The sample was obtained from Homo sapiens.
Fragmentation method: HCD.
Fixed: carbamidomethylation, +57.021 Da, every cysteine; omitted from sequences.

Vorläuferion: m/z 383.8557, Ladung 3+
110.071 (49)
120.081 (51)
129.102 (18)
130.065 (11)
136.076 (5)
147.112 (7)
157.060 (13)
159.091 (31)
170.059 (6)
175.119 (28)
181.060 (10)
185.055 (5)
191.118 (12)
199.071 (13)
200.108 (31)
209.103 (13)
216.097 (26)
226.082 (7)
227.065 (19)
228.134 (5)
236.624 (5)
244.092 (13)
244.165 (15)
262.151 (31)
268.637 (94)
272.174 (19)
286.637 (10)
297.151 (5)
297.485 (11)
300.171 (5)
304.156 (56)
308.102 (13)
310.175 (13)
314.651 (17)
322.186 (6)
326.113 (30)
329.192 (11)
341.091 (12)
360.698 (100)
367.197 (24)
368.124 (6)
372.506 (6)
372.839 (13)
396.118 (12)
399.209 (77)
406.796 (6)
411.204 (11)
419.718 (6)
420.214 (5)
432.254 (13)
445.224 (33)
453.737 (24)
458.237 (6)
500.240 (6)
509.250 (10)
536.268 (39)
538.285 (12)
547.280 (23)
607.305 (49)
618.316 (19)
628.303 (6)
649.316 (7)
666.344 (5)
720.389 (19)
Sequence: NEWLAHHSR
Match confidence: very strong
Alternatives: n/a
Mods: none
Calculated monoisotopic mass: 1148.5475 Da
Backbone bonds with an ion: 7 of 8
From protein: Serine-rich single-pass membrane protein 1 (SSMEM1, Q8WWF3)
Stretches of unproven order: N1-E2
What each peak is:
110.071 (49) = imm H
120.081 (51) = ?
129.102 (18) = ?
130.065 (11) = ?
136.076 (5) = ?
147.112 (7) = ?
157.060 (13) = ?
159.091 (31) = imm W
170.059 (6) = ?
175.119 (28) = y1
181.060 (10) = ?
185.055 (5) = ?
191.118 (12) = ?
199.071 (13) = ?
200.108 (31) = y3 2+
209.103 (13) = internal AH
216.097 (26) = a2
226.082 (7) = b2-H2O
227.065 (19) = b2-NH3
228.134 (5) = ?
236.624 (5) = ?
244.092 (13) = b2
244.165 (15) = ?
262.151 (31) = y2
268.637 (94) = y4 2+
272.174 (19) = internal WL-CO
286.637 (10) = ?
297.151 (5) = ?
297.485 (11) = ?
300.171 (5) = internal WL
304.156 (56) = y5 2+
308.102 (13) = ?
310.175 (13) = ?
314.651 (17) = ?
322.186 (6) = internal LAH
326.113 (30) = ?
329.192 (11) = ?
341.091 (12) = ?
360.698 (100) = y6 2+
367.197 (24) = ?
368.124 (6) = ?
372.506 (6) = ?
372.839 (13) = ?
396.118 (12) = ?
399.209 (77) = y3
406.796 (6) = ?
411.204 (11) = ?
419.718 (6) = ?
420.214 (5) = ?
432.254 (13) = ?
445.224 (33) = y7-NH3 2+
453.737 (24) = y7 2+
458.237 (6) = ?
500.240 (6) = ?
509.250 (10) = y8-H2O 2+
536.268 (39) = y4
538.285 (12) = ?
547.280 (23) = ?
607.305 (49) = y5
618.316 (19) = ?
628.303 (6) = ?
649.316 (7) = ?
666.344 (5) = ?
720.389 (19) = y6